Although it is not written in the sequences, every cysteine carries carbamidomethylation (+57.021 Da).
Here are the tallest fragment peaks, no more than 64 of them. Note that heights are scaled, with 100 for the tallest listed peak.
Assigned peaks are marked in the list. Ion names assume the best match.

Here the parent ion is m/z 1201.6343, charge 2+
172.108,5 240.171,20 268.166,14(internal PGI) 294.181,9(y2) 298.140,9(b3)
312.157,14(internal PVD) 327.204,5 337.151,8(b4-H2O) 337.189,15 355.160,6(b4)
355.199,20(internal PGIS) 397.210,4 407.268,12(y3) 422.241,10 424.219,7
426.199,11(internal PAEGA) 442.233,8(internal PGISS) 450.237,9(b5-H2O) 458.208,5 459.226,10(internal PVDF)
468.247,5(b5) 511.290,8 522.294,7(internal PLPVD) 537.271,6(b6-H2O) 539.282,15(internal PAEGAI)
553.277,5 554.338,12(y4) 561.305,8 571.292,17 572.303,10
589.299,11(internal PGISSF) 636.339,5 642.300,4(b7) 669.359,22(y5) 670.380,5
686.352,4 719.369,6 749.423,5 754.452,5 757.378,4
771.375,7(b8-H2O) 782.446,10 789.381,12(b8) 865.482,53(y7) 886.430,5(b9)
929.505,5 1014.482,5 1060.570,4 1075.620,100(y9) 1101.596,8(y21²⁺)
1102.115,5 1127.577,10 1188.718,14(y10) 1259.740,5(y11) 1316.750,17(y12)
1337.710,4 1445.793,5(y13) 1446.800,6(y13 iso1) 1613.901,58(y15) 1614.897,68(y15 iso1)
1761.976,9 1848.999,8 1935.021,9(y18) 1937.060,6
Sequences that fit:
1. EAPGISSFPAEGAIPLPVDFLFK	0.99
Modified residues: none
Elemental formula: C115H172N24O32
Precursor error: -1.2 ppm
Matched intensity: 73%
Bonds covered: 17 of 22
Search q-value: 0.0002

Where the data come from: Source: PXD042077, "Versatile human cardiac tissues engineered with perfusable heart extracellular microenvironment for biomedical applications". The sample was obtained from Sus scrofa domesticus. The sample: material: decellularized heart extracellular matrix hydrogel. Digestion was done with trypsin. Peptides were fragmented with HCD and the spectra were recorded on Q Exactive HF.